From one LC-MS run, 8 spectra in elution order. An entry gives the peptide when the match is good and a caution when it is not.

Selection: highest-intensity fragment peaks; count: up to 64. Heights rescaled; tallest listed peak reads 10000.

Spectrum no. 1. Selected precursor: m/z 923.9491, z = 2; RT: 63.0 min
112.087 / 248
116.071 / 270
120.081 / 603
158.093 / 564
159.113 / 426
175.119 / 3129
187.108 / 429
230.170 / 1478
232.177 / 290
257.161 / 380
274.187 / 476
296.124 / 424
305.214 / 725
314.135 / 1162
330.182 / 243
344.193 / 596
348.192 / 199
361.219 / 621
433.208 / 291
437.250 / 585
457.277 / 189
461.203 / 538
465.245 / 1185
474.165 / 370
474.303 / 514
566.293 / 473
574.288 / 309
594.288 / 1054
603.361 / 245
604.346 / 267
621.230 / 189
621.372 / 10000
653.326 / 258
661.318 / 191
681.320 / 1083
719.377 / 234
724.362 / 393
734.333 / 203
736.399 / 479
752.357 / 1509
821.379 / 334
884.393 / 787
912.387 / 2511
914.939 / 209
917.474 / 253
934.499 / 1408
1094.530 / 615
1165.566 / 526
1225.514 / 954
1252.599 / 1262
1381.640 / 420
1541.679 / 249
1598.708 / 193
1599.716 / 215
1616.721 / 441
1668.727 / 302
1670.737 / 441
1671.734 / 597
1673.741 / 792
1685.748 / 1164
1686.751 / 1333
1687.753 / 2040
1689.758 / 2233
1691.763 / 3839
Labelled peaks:
y1 175.119
y2 274.187
y3 361.219
y4 474.303
y5 621.372
y6 736.399
y8 934.499
y9 1094.530
y10 1165.566
y11 1252.599
y12 1381.640
b1 465.245
b2 594.288
b3 681.320
b4 752.357
b5 912.387
b8 1225.514
y1-NH3 158.093
y2-NH3 257.161
y3-NH3 344.193
y4-NH3 457.277
y5-H2O 603.361
y5-NH3 604.346
y6-NH3 719.377
y8-NH3 917.474
y10-H2O++ 574.288
a1 437.250
a2 566.293
a3 653.326
a4 724.362
a5 884.393
internal SV-CO 159.113
internal SV 187.108
internal PTD-H2O 296.124
internal PTD 314.135
internal FLS-H2O 330.182
internal FLS 348.192
internal PTDF 461.203
internal C(+57.02)PTD 474.165
internal PTDFLS 661.318
Imm-R-NH3 112.087
Imm-F 120.081
intact tag 305.214
Leading candidate: (+304.21)-C(+57.02)ESAC(+57.02)PTDFLSVR as its M+1 isotope
Match confidence: 0.99
Backbone bonds with an ion: 11 of 12 | Neutral mass: 1845.884 Da (M+1 peak) | Residues whose order the peaks leave open: P6-T7

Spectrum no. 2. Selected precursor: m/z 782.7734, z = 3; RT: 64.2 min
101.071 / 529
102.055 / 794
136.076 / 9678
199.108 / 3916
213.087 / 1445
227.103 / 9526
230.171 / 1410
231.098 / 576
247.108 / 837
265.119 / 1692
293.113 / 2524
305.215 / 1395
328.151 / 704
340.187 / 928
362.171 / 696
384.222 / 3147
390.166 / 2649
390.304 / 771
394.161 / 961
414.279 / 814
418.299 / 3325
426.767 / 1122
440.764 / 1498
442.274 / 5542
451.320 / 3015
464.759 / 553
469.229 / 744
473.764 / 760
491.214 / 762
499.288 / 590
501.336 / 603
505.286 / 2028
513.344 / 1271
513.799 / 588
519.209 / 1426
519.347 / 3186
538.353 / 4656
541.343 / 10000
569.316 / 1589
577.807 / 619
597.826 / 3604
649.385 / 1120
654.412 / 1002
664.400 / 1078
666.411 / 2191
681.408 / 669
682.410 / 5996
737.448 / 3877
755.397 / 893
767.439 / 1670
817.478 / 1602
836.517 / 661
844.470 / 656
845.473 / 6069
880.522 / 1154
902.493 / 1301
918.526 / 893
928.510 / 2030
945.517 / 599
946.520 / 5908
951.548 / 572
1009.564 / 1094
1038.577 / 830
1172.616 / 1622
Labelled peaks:
y1 451.320
y2 538.353
y3 666.411
y4 737.448
y5 836.517
y6 951.548
y7 1038.577
b1 442.274
b2 541.343
b4 767.439
b4++ 384.222
b5 880.522
b5++ 440.764
b6 1009.564
b6++ 505.286
b7++ 569.316
b8++ 597.826
b11++ 755.397
y3-NH3 649.385
a1 414.279
a2 513.344
internal PEI 340.187
internal PEIE 469.229
Imm-Q 101.071
Imm-E 102.055
intact tag 305.215
Leading candidate: (+304.21)-HVPEIEQGLSDVAQSK(+304.21) as its M+1 isotope
Match confidence: 0.99
Backbone bonds with an ion: 14 of 15 | Neutral mass: 2345.298 Da (M+1 peak) | Residues whose order the peaks leave open: P3-E4

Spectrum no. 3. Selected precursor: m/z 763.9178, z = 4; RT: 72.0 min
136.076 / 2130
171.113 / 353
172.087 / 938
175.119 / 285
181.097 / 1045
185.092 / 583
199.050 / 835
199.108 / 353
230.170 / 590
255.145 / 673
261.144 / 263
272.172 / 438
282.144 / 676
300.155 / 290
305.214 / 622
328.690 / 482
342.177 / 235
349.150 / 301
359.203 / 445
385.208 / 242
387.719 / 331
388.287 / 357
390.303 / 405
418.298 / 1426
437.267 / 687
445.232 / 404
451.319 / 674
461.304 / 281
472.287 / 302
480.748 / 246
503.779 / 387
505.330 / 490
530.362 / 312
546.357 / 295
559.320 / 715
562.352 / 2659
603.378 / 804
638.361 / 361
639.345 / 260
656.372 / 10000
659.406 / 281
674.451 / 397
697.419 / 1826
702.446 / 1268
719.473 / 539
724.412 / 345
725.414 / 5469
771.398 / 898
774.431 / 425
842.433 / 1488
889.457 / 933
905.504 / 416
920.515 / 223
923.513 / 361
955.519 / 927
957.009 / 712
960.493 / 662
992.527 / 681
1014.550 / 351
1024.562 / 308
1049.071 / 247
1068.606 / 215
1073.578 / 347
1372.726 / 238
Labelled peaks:
y1 175.119
y2 272.172
y3 359.203
y4 472.287
y5 559.320
y6 656.372
y6++ 328.690
y7 771.398
y8 842.433
y9 955.519
y10 1068.606
y16++ 1014.550
b1 418.298
b2 505.330
b3 562.352
b4 725.414
b6 923.513
b7 1024.562
b12++ 957.009
b13++ 992.527
b14++ 1049.071
y2-NH3 255.145
y3-NH3 342.177
y6-H2O 638.361
y6-NH3 639.345
b6-H2O 905.504
a1 390.303
a4 697.419
internal PT-CO 171.113
internal PT-H2O 181.097
internal PS 185.092
internal PT 199.108
internal PTT-H2O 282.144
internal PTT 300.155
internal PSLS 385.208
internal PK(+304.21) 530.362
internal PK(+304.21)E 659.406
internal PK(+304.21)ED 774.431
internal PK(+304.21)EDD 889.457
internal PK(+304.21)EDDA 960.493
Imm-Y 136.076
intact tag 305.214
Leading candidate: (+304.21)-LSGYPTTPK(+304.21)EDDALLADPSLSPR as its M+1 isotope
Match confidence: 0.99
Backbone bonds with an ion: 17 of 22 | Neutral mass: 3051.642 Da (M+1 peak) | Residues whose order the peaks leave open: P5-T6, P8-D12

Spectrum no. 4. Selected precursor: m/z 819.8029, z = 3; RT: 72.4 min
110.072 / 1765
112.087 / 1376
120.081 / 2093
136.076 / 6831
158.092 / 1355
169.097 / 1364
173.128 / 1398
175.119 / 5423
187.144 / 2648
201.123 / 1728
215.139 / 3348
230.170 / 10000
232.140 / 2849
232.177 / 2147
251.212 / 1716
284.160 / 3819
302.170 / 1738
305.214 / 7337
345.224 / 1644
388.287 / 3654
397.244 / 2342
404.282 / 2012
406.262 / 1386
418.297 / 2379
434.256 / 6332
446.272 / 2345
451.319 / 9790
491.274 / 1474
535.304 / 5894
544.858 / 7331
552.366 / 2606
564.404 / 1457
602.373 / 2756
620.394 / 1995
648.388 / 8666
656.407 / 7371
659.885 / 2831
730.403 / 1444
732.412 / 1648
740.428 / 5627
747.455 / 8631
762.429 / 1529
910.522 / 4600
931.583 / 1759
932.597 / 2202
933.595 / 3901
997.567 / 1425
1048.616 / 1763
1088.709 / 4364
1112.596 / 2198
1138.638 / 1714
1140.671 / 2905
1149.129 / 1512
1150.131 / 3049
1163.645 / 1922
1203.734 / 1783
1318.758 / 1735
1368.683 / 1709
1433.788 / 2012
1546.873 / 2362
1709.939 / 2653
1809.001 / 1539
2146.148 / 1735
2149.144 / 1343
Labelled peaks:
y1 175.119
y2 232.140
y3 345.224
y4 446.272
y6 656.407
y7 1088.709
y7++ 544.858
y8 1203.734
y8++ 602.373
y9 1318.758
y9++ 659.885
y10 1433.788
y11 1546.873
y12 1709.939
y13 1809.001
b1 434.256
b2 535.304
b3 648.388
b4 747.455
b5 910.522
b7 1138.638
b9 1368.683
y1-NH3 158.092
a1 406.262
a3 620.394
internal TI-CO 187.144
internal TI 215.139
Imm-R-NH3 112.087
Imm-Y 136.076
intact tag 305.214
Leading candidate: (+304.21)-ETIVYLDDDK(+304.21)PITIGR as its M+1 isotope
Match confidence: 0.99
Backbone bonds with an ion: 14 of 15 | Neutral mass: 2456.387 Da (M+1 peak) | Residues whose order the peaks leave open: P11-I12

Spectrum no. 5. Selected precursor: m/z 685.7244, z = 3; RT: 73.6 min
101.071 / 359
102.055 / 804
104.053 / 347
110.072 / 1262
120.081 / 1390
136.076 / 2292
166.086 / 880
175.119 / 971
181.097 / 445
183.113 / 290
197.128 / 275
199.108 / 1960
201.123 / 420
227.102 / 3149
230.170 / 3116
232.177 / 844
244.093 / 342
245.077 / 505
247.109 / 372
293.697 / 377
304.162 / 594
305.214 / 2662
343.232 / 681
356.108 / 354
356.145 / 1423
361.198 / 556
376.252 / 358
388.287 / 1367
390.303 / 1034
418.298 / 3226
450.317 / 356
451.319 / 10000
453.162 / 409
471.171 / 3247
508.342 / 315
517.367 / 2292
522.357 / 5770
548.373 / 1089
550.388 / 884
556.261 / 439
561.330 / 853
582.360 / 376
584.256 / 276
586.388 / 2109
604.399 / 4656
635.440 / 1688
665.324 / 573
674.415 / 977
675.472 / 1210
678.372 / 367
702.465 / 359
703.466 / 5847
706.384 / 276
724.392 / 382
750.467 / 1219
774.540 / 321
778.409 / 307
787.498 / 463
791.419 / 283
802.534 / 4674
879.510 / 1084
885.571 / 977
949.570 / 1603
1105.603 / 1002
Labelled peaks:
y1 451.319
y2 522.357
y3 635.440
y4 750.467
y5 879.510
y7 1105.603
b1 418.298
b2 517.367
b3 604.399
b4 703.466
b5 802.534
b6 949.570
b3-H2O 586.388
b6-CH4SO 885.571
a1 390.303
a4 675.472
a5 774.540
internal PE-CO 199.108
internal PE 227.102
internal ED 245.077
internal VM(+15.99) 247.109
internal PEE 356.145
internal PEED 471.171
internal PEEDL 584.256
Imm-E 102.055
Imm-M 104.053
intact tag 305.214
Leading candidate: (+304.21)-IVSVVM(+15.99)PEEDLAK(+304.21) as its M+1 isotope
Match confidence: 0.90
Backbone bonds with an ion: 11 of 12 | Neutral mass: 2054.151 Da (M+1 peak) | Residues whose order the peaks leave open: P7-E8

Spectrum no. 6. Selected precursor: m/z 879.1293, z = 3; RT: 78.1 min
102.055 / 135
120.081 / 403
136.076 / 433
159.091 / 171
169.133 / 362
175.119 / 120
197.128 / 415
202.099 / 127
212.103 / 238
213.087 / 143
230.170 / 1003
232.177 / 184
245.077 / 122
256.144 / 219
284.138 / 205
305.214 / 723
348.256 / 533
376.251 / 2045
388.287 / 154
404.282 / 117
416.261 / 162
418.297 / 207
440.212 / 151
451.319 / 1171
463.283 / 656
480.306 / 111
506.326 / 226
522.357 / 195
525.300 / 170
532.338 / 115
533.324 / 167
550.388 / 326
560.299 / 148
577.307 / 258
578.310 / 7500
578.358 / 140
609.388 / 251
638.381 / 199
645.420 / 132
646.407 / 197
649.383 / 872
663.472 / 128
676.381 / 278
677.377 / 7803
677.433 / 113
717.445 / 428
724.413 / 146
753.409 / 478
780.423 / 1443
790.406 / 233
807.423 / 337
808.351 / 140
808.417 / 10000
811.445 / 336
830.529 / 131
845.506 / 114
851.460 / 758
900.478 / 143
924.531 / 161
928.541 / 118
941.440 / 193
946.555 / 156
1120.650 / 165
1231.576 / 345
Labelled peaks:
y1 451.319
y2 522.357
y3 609.388
y4 724.413
y5 811.445
y6 924.531
y8 1120.650
b2 525.300
b3 638.381
b4 753.409
b5 900.478
b8 1231.576
Imm-E 102.055
Imm-F 120.081
Imm-Y 136.076
Imm-W 159.091
intact tag 305.214
Leading candidate: (+304.21)-GYIDFESDPWPVISDSAK(+304.21) as its M+1 isotope
Match confidence: 0.45
Competing matches: (+304.21)-GYIDFDTDPWPVISDSAK(+304.21) as its M+1 isotope - 0.45
Neutral mass: 2634.366 Da (M+1 peak)

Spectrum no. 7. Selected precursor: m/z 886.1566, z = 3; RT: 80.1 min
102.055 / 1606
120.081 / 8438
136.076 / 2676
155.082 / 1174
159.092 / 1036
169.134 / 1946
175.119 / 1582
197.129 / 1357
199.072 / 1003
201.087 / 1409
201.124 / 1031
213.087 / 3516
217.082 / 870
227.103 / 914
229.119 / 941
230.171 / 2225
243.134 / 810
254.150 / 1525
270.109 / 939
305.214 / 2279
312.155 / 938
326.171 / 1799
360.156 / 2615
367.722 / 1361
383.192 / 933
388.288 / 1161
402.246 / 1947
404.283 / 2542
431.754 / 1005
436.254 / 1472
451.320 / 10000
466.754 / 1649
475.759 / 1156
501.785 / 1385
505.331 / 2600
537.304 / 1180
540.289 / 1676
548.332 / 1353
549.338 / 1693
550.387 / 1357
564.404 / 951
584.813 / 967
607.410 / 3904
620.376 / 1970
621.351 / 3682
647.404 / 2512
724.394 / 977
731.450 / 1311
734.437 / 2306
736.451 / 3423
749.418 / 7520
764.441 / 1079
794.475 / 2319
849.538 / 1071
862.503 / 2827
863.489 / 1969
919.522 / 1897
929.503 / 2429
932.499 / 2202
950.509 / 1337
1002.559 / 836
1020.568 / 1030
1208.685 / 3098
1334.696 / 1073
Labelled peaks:
y1 451.320
y2 550.387
y3 607.410
y4 736.451
y5 849.538
y8 1208.685
b1 436.254
b2 549.338
b3 620.376
b4 749.418
b5 862.503
b6 919.522
b7 1020.568
b10 1334.696
b7-H2O 1002.559
internal IPD 326.171
internal PDF 360.156
Imm-E 102.055
Imm-F 120.081
intact tag 305.214
Leading candidate: (+304.21)-MLAEIGTAENIPDFIEGVK(+304.21) as its M+1 isotope
Match confidence: 0.99
Backbone bonds with an ion: 14 of 18 | Neutral mass: 2655.448 Da (M+1 peak) | Residues whose order the peaks leave open: A8-N10, P12-F14

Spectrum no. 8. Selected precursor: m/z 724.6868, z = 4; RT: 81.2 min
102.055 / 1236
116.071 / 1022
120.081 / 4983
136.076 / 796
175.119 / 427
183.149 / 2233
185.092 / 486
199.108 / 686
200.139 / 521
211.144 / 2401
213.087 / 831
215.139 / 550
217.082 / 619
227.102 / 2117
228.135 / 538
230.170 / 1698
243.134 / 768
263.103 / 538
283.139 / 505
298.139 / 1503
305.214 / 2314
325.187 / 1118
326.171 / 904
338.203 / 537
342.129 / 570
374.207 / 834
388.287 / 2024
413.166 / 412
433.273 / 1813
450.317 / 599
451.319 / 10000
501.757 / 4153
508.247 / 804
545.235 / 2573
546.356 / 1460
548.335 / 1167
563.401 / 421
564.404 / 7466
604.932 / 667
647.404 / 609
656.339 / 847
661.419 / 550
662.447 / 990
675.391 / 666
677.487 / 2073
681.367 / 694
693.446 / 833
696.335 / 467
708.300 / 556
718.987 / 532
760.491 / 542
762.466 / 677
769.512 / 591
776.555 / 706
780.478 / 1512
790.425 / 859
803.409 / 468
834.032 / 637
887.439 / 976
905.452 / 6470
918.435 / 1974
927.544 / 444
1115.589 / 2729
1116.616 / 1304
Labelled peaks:
y1 451.319
y2 564.404
y3 677.487
y4 776.555
y5++ 604.932
y6++ 662.447
y7++ 718.987
y8++ 769.512
y9++ 834.032
b1 433.273
b2 546.356
b4 790.425
b5 905.452
b7 1115.589
b5-H2O 887.439
a3 647.404
internal PL-CO 183.149
internal DP-CO 185.092
internal PL 211.144
internal DP 213.087
internal TL 215.139
internal LE 243.134
internal DPL 326.171
internal DK(+304.21) 548.335
internal LDK(+304.21) 661.419
internal LDK(+304.21)V 760.491
internal TLDK(+304.21) 762.466
Imm-E 102.055
intact tag 305.214
Leading candidate: (+304.21)-QLEDDPLLETLDK(+304.21)VILK(+304.21) as its M+1 isotope
Match confidence: 0.99
Backbone bonds with an ion: 14 of 16 | Neutral mass: 2894.718 Da (M+1 peak) | Residues whose order the peaks leave open: E3-D4, P6-L7

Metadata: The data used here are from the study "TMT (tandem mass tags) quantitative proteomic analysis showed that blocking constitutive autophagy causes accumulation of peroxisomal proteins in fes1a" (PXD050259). This one is from Arabidopsis thaliana. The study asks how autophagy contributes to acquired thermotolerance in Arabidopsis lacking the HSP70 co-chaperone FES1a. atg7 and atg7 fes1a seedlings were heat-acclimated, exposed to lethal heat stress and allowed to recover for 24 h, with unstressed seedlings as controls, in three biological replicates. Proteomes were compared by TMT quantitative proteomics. The protease here was trypsin. Tandem mass spectra were obtained on Q Exactive HF by means of HCD fragmentation.